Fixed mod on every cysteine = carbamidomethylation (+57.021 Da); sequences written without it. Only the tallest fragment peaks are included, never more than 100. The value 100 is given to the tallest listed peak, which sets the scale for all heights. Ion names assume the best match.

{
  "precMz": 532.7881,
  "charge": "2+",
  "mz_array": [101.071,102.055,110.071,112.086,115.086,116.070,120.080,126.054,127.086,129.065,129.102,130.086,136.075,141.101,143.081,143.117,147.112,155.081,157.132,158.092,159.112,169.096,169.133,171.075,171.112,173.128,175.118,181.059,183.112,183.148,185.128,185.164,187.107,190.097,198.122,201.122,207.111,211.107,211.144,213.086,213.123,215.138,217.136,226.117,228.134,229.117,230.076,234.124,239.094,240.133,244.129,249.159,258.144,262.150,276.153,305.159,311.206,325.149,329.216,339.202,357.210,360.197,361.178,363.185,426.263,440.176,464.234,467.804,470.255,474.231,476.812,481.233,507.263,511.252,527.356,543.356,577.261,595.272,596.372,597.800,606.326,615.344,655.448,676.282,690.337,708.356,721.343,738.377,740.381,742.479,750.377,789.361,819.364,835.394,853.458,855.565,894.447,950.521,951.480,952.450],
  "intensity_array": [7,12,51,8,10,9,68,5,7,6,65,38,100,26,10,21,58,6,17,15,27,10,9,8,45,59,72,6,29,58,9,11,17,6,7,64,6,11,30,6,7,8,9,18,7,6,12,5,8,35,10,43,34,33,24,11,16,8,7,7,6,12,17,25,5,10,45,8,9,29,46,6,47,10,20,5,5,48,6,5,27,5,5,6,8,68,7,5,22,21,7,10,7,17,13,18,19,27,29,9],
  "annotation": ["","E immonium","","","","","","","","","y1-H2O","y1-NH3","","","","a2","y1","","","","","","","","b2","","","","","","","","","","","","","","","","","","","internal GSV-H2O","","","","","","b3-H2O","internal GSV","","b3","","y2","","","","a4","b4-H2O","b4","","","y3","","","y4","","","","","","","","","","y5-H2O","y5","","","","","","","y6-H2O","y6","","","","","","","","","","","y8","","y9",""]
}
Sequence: LGSVLMTSEK (0.99)
Theoretical neutral mass: 1063.5583 Da
Precursor error: +3.1 ppm
Intensity explained: 31%
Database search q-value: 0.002
Measured neutral mass: 1063.562 Da
Order not shown by the fragments: none

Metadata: Digestion: trypsin. Acquired on Q Exactive. Note that fragments of known charge are reported as if singly charged.